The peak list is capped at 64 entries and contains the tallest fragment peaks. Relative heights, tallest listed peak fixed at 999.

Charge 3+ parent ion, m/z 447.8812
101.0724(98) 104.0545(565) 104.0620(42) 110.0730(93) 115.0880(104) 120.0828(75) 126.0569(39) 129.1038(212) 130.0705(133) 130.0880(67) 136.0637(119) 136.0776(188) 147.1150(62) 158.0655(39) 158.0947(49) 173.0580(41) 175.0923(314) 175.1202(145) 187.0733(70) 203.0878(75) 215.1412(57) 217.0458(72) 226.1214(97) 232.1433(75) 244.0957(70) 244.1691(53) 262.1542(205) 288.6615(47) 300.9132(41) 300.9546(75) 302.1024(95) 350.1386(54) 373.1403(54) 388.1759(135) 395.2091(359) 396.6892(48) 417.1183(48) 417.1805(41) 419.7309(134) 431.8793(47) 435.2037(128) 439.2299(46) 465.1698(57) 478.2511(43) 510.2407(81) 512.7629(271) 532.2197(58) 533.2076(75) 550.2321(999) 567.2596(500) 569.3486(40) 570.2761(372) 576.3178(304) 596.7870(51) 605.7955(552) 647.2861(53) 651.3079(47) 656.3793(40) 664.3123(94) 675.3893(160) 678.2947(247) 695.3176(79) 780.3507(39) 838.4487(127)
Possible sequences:
  MADGEYVKGESR, probability 0.99
Formula: C55H88N16O21S; Monoisotopic mass: 1340.6031 Da; Intensity explained: 45%; Bond coverage: 8 of 11; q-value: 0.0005; Measured neutral mass: 1340.622 Da; Residues whose order the peaks leave open: G4-E5, K8-E10
What each peak is:
mz,ion
104.0545,immonium M
136.0776,immonium Y
158.0947,y1-NH3
173.0580,internal-DG
175.0923,a2
175.1202,y1
187.0733,internal-AD
203.0878,b2
244.0957,internal-ADG
262.1542,y2
288.6615,y5++
302.1024,internal-DGE
350.1386,internal-GEY
373.1403,internal-ADGE
419.7309,y7++
465.1698,internal-DGEY
512.7629,y9++
570.2761,y10++
576.3178,y5
596.7870,y11-H2O++
605.7955,y11++
675.3893,y6
838.4487,y7

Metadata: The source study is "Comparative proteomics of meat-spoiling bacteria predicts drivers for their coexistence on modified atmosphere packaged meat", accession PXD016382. Proteolysis was carried out with trypsin. MS2 spectra: HCD, acquired on Q Exactive HF-X.